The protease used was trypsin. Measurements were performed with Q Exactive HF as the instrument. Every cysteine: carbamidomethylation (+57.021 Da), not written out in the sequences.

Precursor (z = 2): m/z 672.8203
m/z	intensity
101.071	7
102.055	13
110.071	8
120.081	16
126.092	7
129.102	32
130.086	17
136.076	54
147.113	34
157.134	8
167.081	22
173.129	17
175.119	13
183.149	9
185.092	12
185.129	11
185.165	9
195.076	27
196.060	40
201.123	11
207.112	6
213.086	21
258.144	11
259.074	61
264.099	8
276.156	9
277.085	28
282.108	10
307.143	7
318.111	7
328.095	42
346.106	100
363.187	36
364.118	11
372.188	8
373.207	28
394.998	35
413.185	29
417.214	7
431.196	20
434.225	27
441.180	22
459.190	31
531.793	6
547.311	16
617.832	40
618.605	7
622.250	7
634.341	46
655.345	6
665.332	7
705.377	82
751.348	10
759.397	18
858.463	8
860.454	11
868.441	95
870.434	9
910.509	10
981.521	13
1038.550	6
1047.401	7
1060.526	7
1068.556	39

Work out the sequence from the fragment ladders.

The precursor m/z of 672.8203 at charge 2+ translates to a neutral mass of 1343.626 Da.

We read the y series from the C-terminus, starting from water plus a proton (19.018):
y1 147.113: +128.095 = K
y2 276.156: +129.043 = E
y3 363.187: +87.031 = S
y4 434.225: +71.038 = A
y5 547.311: +113.086 = L/I
y6 634.341: +87.030 = S
y7 705.377: +71.036 = A
y8 868.441: +163.064 = Y
y9 981.521: +113.080 = L/I
y10 1068.556: +87.035 = S
Spacing between the final y ion and MH+: 276.08 = a gap consistent with E + M(+15.99)

The b series is read from the N-terminus and starts from a proton (1.007):
b2 277.085: +276.078 = a gap consistent with E + M(+15.99)
b3 364.118: +87.033 = S

Reading, N- to C-terminus: {276.078}SLYASLASEK (unresolved stretches are given as masses). Mass does not tell L from I, so L stands for either.

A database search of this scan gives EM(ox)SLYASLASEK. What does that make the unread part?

276.078 Da is EM(ox), whose residues add up to 276.078.
Total: 1343.628 Da calculated, 1343.626 Da from the precursor.

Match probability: 0.99
Ion assignments: a1 (102.055) | y1-H2O (129.102) | y1-NH3 (130.086) | immonium Y (136.076) | y1 (147.113) | internal LA-CO (157.134) | internal SL-CO (173.129) | internal LA (185.129) | internal SL (201.123) | b2-CH4SO (213.086) | y2-H2O (258.144) | b2-H2O (259.074) | y2 (276.156) | b2 (277.085) | b3-H2O (346.106) | y3 (363.187) | b3 (364.118) | y4 (434.225) | b4-H2O (459.190) | y5 (547.311) | b5-H2O (622.250) | y6 (634.341) | y7 (705.377) | y8 (868.441) | y9 (981.521) | y10 (1068.556)